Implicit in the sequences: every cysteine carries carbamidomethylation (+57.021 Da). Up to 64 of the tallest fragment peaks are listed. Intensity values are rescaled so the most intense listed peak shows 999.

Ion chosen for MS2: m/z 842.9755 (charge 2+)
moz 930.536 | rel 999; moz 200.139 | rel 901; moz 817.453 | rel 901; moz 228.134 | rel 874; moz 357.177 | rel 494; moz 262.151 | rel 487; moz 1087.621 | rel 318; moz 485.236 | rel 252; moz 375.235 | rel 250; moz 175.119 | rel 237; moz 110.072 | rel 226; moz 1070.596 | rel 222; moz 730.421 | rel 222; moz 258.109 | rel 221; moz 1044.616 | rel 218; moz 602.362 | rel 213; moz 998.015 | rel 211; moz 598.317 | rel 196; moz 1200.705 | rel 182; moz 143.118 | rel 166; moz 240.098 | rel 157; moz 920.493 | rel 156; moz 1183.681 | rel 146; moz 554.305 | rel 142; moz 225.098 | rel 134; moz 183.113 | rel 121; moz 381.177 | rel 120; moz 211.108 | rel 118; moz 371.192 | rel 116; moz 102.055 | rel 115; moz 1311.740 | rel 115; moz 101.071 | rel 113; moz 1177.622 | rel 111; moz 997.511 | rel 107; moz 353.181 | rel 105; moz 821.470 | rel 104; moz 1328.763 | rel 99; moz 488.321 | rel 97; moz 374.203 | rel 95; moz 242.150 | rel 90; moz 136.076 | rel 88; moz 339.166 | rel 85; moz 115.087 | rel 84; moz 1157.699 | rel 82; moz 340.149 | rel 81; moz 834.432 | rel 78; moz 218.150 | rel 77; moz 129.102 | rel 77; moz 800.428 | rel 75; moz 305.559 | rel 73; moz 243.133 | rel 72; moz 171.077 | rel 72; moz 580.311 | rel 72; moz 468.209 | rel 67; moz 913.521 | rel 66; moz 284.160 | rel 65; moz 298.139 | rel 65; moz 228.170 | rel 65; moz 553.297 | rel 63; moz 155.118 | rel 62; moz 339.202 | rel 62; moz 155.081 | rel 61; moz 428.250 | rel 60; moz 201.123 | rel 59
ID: NLEQLR(cit)LSQNLISR
Match confidence: very likely
Other contenders: -
Matched intensity: 75%; Bonds covered: 12 of 13; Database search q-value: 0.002; Source protein: Prolargin (Prelp, Q9JK53); Protein positions: 168-181; Species: Mus musculus; Stretches of unproven order: N1-L2
What each peak is:
ion	m/z
y1	175.12
y2	262.15
y3	375.24
y4	488.32
y5	602.36
y6	730.42
y7	817.45
y8	930.54
y9	1087.62
y10	1200.71
y11	1328.76
b2	228.13
b3	357.18
b4	485.24
b5	598.32
y7-NH3	800.43
y9-NH3	1070.60
y10-NH3	1183.68
y11-NH3	1311.74
b2-NH3	211.11
b3-H2O	339.17
b3-NH3	340.15
b4-NH3	468.21
b5-H2O	580.31
a2	200.14
int LS-H2O	183.11
int LS	201.12
int EQ-H2O	240.10
int QL	242.15
int LE	243.13
int EQ	258.11
int LEQ-H2O	353.18
int LEQ	371.19
int NLIS	428.25
imm. Q	101.07
imm. E	102.06

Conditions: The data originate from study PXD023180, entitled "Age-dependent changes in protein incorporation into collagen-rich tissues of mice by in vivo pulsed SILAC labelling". The biological material was derived from Mus musculus. Experimental condition: treatment: pulsed SILAC heavy lysine diet. Digest: trypsin. The fragmentation method was HCD.